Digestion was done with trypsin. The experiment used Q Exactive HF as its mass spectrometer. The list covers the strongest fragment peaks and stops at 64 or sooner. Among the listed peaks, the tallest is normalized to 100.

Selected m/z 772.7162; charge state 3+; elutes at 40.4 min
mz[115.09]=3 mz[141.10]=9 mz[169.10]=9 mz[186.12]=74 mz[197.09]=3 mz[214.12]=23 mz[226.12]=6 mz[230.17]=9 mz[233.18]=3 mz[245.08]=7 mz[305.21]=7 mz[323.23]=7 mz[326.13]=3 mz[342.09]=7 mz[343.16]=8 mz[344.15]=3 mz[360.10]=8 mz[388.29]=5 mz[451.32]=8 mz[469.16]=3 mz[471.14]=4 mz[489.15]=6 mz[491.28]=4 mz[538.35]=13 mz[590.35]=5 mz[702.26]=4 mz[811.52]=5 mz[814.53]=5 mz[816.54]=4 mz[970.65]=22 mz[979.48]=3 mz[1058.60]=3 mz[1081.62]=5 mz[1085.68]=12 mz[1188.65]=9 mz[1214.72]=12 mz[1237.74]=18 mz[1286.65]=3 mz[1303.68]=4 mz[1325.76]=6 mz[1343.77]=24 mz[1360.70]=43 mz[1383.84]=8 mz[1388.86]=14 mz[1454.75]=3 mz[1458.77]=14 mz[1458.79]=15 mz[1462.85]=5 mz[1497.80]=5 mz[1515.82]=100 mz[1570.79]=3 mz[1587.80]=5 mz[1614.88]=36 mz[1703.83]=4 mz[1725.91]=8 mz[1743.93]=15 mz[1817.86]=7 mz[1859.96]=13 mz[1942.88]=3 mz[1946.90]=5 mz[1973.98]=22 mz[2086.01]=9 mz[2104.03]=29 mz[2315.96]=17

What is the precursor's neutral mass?
The expression (m/z − 1.00728) × 3 evaluates to 2315.127 Da.

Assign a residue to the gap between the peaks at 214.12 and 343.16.
Measured gap 129.04 versus residue mass 129.04: a match to glutamate (E).

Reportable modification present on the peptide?
Yes: a TMTpro tag on K13 and a TMTpro tag on K15.

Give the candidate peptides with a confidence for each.
NVEDDEVGDEEDK[TMTpro]SK[TMTpro] (99%)

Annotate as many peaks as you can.
1515.82,y8
186.12,a2
1614.88,y9
1343.77,y6
214.12,b2
970.65,y3
1973.98,y12
1743.93,y10
1458.79,y7
538.35,y2
1085.68,y4
1214.72,y5
2086.01,y13-NH3
360.10,int. EDD
451.32,y1
1725.91,y10-H2O
343.16,b3
245.08,int. ED
342.09,int. EDD-H2O
305.21,tag ion
489.15,int. EDDE
1325.76,y6-H2O
1497.80,y8-H2O
702.26,b6
344.15,int. VED
197.09,b2-NH3
326.13,b3-NH3

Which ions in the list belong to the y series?
y1, y2, y3, y4, y5, y6, y7, y8, y9, y10 and y12.

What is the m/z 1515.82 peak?
The annotation at m/z 1515.82 is y8, which stands for the last 8 residues (GDEEDKSK), charge 1+.